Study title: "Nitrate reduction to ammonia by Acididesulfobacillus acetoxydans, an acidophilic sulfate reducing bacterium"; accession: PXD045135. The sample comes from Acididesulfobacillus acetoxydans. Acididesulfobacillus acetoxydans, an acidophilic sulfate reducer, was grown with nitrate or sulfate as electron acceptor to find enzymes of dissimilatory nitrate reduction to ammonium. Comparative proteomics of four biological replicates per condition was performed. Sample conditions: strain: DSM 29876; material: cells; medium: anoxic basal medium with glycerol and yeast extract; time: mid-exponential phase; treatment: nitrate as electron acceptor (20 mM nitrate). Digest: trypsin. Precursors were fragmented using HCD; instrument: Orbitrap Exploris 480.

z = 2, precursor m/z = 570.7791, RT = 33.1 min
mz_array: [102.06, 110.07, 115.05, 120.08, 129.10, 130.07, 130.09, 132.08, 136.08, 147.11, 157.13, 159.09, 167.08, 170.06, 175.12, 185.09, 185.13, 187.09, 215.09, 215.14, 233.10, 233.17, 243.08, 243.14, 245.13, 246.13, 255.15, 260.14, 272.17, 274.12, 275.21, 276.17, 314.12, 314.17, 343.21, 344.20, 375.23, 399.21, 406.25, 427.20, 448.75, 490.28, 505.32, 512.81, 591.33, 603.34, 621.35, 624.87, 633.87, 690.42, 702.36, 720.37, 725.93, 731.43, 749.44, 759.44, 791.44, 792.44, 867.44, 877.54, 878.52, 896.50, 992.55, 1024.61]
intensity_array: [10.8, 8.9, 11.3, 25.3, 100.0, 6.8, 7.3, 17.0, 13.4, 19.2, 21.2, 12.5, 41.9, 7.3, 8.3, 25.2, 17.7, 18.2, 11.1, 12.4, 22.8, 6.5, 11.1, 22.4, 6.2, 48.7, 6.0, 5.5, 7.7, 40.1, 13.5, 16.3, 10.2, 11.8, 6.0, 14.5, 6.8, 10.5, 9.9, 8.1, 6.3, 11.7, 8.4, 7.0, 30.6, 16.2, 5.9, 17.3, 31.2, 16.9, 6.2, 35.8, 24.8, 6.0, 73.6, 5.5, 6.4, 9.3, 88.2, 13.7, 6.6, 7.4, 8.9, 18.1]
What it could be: {"SWFETFAPR": 0.99}
Modifications: none
Precursor error: +3.2 ppm
Matched intensity: 30%
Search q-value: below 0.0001
Protein match: Acylase ACY 1 (DEACI_1130, A0A8S0XVS0)
Observed mass: 1139.544 Da
Stretches of unproven order: S1-W2
Ion assignments: 102.06 is E immonium, 120.08 is F immonium, 159.09 is W immonium, 175.12 is y1, 246.13 is a2, 255.15 is y2-NH3, 272.17 is y2, 274.12 is b2, 343.21 is y3, 490.28 is y4, 591.33 is y5, 702.36 is y6-H2O, 720.37 is y6, 867.44 is y7
Probably co-isolated: EMALELFKPFVMKK, charge 3, m/z 570.99; its peaks: 147.11 is y1, 275.21 is y2, 406.25 is y3, 505.32 is y4, 749.44 is y6, 877.54 is y7, 1024.61 is y8